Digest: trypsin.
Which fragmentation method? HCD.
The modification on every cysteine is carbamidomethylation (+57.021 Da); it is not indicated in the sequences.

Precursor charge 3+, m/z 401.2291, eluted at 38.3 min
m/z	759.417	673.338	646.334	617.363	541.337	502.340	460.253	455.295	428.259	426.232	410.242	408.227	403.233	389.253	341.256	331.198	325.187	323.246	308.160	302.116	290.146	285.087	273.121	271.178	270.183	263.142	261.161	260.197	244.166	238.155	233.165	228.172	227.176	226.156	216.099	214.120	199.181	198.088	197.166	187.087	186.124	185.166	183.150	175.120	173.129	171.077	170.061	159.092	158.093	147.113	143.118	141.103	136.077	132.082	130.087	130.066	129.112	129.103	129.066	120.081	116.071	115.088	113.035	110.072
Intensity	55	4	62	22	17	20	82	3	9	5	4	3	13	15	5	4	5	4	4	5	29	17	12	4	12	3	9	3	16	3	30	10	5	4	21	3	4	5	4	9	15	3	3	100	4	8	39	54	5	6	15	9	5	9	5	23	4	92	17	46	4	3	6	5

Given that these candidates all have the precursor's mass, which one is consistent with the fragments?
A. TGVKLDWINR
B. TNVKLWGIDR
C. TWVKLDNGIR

Option B.

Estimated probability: 99%
Peak assignments: y1-NH3 158.093, imm. W 159.092, y1 175.120, internal NV-CO 186.124, b2-H2O 198.088, internal NV 214.120, b2 216.099, internal VK 228.172, y2-NH3 273.121, y2 290.146, internal VKL 341.256, y3 403.233, b4-NH3 426.232, y4 460.253, y5 646.334, y6 759.417